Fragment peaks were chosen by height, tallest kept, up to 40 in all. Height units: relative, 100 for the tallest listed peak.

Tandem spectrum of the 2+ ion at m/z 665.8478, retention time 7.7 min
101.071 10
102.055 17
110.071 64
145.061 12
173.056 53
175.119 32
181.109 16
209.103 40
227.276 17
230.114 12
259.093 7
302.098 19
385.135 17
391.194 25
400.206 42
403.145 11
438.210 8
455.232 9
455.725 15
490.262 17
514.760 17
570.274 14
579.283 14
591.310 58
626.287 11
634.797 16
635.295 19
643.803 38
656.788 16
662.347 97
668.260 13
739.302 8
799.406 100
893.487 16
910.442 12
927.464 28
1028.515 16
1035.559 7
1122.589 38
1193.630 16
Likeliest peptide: HASAAPARPQPVE
Estimated probability: 0.75
Next best: none
Observed mass: 1329.681 Da
Fragment matches: imm(Q) = 101.071 | imm(E) = 102.055 | imm(H) = 110.071 | a(2) = 181.109 | b(2) = 209.103 | internal-ASA = 230.114 | b(5) = 438.210 | y(8) = 893.487 | y(10) = 1035.559 | y(11) = 1122.589 | y(12) = 1193.630

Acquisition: The proteins had been digested by trypsin. The experiment used HCD for fragmentation.